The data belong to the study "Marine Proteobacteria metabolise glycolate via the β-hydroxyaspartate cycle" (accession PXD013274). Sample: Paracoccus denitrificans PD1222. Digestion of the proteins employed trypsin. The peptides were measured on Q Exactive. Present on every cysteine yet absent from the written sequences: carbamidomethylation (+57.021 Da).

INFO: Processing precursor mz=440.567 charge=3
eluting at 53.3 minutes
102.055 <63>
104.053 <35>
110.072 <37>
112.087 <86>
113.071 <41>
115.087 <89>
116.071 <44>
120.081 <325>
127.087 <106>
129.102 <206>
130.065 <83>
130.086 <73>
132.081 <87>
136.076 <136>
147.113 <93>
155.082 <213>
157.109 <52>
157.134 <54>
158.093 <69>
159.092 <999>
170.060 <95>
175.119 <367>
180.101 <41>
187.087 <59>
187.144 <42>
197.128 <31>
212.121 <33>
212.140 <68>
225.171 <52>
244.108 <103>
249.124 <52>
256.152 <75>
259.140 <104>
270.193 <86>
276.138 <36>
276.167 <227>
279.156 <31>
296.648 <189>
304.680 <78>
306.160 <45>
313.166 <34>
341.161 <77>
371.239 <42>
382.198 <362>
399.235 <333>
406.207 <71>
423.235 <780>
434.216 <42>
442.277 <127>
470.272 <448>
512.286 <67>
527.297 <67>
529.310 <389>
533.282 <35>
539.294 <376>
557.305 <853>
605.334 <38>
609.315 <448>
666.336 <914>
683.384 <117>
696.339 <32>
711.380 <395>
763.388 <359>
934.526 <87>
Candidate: RLEASPGWFTR, probability 99%
Formula: C60H90N18O16
Calculated monoisotopic mass: 1318.6782 Da
Matched intensity: 82%
Taxon: Paracoccus denitrificans
Neutral mass: 1318.679 Da
Residues the ladder does not order: R1-L2
Fragment ions:
102.055 Imm-E
112.087 Imm-R-NH3
120.081 Imm-F
127.087 b2-NH3^2+
155.082 internal PG
157.109 y1-H2O
158.093 y1-NH3
159.092 Imm-W
175.119 y1
212.121 y3^2+
244.108 internal GW
249.124 internal FT
259.140 y2-NH3
270.193 b2
276.167 y2
279.156 b5^2+
296.648 y4-NH3^2+
341.161 internal PGW
371.239 a3
382.198 y6^2+
399.235 b3
406.207 y3-NH3
423.235 y3
442.277 a4
470.272 b4
529.310 a5
539.294 b5-H2O
557.305 b5
609.315 y4
666.336 y5
683.384 a7
711.380 b7
763.388 y6